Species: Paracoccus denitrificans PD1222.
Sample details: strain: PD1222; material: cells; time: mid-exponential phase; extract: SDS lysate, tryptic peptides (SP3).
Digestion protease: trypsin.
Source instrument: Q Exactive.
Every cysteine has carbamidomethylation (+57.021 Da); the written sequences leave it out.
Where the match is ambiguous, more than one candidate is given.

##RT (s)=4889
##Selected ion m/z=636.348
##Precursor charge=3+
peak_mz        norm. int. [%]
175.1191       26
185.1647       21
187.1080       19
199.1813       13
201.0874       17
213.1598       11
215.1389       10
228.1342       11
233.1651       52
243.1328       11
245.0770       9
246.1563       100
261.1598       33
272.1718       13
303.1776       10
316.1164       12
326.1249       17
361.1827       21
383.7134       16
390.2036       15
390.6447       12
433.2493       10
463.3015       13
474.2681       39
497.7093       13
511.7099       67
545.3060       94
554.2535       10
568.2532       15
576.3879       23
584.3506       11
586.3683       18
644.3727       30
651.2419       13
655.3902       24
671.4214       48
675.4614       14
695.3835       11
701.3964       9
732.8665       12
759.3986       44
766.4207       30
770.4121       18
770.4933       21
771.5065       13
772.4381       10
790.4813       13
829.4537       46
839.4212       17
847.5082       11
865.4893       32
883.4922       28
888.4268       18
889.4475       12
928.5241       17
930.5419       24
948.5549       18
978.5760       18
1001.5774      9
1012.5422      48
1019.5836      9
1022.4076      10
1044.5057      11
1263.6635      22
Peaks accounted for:
175.1191 → y1
185.1647 → a2
201.0874 → internal AE
213.1598 → b2
245.0770 → internal ED
246.1563 → y2
316.1164 → internal AED
361.1827 → y3
463.3015 → b4
474.2681 → y4
545.3060 → y5
576.3879 → b5
644.3727 → y6
675.4614 → b6
759.3986 → y7
790.4813 → b7
839.4212 → y16-17^2
847.5082 → b8
930.5419 → b9-18
948.5549 → b9
1001.5774 → b10-18
1019.5836 → b10
1263.6635 → b12
Likeliest peptide: VLLHLVDGTAEDVALDAR [near certain, 99%]
Mods: none; Molecular formula: C83H139N23O28; Calculated monoisotopic mass: 1906.0160 Da; Intensity explained: 42%; Cleavages seen: 15 of 17; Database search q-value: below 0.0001; Observed mass: 1906.022 Da
Likely interfering peptide: FLELDAAQLPR, 2+, precursor 636.85. Ions: b2 261.1598, y2 272.1718, b3 390.2036, y5 584.3506, y6 655.3902, y7 770.4121, y9 1012.5422